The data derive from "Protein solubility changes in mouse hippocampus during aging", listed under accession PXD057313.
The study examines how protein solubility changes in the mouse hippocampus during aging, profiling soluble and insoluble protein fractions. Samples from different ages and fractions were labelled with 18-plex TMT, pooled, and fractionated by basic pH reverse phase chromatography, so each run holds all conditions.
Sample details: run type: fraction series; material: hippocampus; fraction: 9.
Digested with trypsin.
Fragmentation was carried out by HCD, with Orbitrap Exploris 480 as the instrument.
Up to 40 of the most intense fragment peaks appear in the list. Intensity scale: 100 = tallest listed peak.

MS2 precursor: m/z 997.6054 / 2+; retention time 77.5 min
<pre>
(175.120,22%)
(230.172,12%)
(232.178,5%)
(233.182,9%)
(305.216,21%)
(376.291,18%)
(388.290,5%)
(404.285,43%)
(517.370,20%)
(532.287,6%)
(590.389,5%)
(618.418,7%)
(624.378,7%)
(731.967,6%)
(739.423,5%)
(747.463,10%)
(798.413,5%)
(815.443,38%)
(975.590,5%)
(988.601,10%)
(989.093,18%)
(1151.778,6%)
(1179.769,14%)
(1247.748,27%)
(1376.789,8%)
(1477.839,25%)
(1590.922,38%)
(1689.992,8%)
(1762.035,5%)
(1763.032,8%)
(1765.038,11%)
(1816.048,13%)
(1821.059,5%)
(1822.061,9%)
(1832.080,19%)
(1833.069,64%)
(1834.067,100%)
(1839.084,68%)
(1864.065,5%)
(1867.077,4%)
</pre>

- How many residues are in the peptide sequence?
  Its length is 12 residues.

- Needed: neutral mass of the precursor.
  Neutral mass: 1993.196 Da; formula: (m/z − 1.00728) × 2.

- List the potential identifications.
  (tmtpro)-VITEK(tmtpro)PSVQTQR
Match probability: 99%
Competing matches: nothing close

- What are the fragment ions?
  y(1) +R 175.120 | y(4) +QTQ 532.287 | y(7) +PSV 815.443 | y(8) +K(tmtpro) 1247.748 | y(8)(2+) 624.378 | y(9) +E 1376.789 | y(10) +T 1477.839 | y(10)(2+) 739.423 | y(11) +I 1590.922 | b(1) +(tmtpro)-V 404.285 | b(2) +I 517.370 | b(3) +T 618.418 | b(4) +E 747.463 | b(5) +K(tmtpro) 1179.769 | b(8)(2+) +PSV 731.967 | y(7)-NH3 798.413 | a(1) 376.291 | a(5) 1151.778 | prec-H2O(2+) 988.601 | prec-NH3(2+) 989.093 | whole tag 305.216

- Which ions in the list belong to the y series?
  y1, y4, y7, y8, y9, y10 and y11.